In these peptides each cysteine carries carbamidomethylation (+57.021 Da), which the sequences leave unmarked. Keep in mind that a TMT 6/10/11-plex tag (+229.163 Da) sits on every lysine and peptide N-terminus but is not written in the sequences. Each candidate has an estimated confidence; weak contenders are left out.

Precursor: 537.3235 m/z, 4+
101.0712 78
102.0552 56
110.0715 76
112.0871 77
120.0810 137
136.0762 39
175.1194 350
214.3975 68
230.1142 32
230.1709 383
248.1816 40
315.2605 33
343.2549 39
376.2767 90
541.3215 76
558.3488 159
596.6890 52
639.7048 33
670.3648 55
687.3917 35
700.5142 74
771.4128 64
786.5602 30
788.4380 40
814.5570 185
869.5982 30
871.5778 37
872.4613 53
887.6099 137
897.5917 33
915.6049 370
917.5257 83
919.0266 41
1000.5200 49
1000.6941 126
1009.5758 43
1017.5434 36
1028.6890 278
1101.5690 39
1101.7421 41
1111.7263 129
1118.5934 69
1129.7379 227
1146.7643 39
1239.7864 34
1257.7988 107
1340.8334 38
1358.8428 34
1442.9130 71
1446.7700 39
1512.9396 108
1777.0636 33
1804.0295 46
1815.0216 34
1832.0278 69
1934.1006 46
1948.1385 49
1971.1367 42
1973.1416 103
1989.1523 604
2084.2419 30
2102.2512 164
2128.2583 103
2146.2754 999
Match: LKNTLTQTTENLRR
Conf.: very high
Not ruled out: none
Formula: C86[13C]8H166N26[15N]2O28 | Calculated mass: 2145.2635 Da | Precursor mass error: +0.6 ppm | Explained intensity: 67% | Cleavages seen: 11 of 13 | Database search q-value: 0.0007 | Organism: Homo sapiens | Precursor neutral mass: 2145.265 Da
Marked peaks: imm(Q) at 101.0712, imm(E) at 102.0552, imm(R-NH3) at 112.0871, y1 at 175.1194, cleaved tag at 230.1709, a1 at 315.2605, b1 at 343.2549, y4-NH3 at 541.3215, y4 at 558.3488, y5-NH3 at 670.3648, y5 at 687.3917, b2 at 700.5142, y6-NH3 at 771.4128, a3 at 786.5602, y6 at 788.4380, b3 at 814.5570, y7-NH3 at 872.4613, a4 at 887.6099, b4-H2O at 897.5917, b4 at 915.6049, y8-NH3 at 1000.5200, a5 at 1000.6941, y8 at 1017.5434, b5 at 1028.6890, y9-NH3 at 1101.5690, a6 at 1101.7421, b6-H2O at 1111.7263, y9 at 1118.5934, b6 at 1129.7379, b7-H2O at 1239.7864, b7 at 1257.7988, b8-H2O at 1340.8334, b8 at 1358.8428, y12 at 1446.7700, y13 at 1804.0295, p at 2146.2754

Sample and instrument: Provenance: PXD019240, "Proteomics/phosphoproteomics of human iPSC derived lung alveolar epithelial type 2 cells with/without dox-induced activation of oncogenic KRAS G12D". This one is from Homo sapiens. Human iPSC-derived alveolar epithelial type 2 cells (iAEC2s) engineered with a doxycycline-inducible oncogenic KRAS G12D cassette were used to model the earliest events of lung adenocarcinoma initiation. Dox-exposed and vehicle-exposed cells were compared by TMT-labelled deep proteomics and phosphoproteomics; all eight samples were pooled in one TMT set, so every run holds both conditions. Experimental condition: strain: iPSC line with NKX2-1 GFP and SFTPC tdTomato reporters; material: iPSC-derived alveolar epithelial type 2 cells; genotype: doxycycline-inducible KRAS G12D in AAVS1; extract: whole proteome; tmt mix: doxycycline vs vehicle. Digest: trypsin. MS used: Q Exactive HF-X. Where isotope peaks gave a fragment's charge, it was converted to its singly charged m/z.